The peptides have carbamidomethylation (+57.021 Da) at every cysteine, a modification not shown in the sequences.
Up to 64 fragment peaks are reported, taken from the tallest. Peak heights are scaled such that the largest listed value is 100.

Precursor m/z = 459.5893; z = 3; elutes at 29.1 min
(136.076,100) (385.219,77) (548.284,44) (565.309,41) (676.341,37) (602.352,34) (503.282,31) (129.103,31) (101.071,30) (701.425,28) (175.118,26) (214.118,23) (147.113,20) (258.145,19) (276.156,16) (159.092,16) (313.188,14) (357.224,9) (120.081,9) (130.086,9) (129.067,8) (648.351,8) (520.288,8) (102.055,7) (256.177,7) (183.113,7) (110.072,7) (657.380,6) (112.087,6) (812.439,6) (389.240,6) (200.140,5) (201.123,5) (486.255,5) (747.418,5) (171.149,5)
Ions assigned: 147.11 -> y1; 276.16 -> y2; 389.24 -> y3; 503.28 -> y4; 602.35 -> y5; 701.43 -> y6; 256.18 -> b2; 385.22 -> b3; 548.28 -> b4; 676.34 -> b5; 129.10 -> y1-18; 130.09 -> y1-17; 258.15 -> y2-18; 486.26 -> y4-17; 357.22 -> a3; 520.29 -> a4; 648.35 -> a5; 214.12 -> internal-VN; 313.19 -> internal-VVN; 101.07 -> imm Q; 102.06 -> imm E; 112.09 -> imm R-17; 136.08 -> imm Y
Candidate sequences:
  RVEYQVVNLEK [99%]
Elemental formula: C61H101N17O19
Explained intensity: 79%
Bonds covered: 9 of 10
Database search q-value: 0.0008

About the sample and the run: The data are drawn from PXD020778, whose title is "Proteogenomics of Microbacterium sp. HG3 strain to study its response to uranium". Sample origin: Microbacterium sp. Experimental condition: strain: HG3. The digest was prepared with trypsin. Acquisition instrument: Q Exactive HF.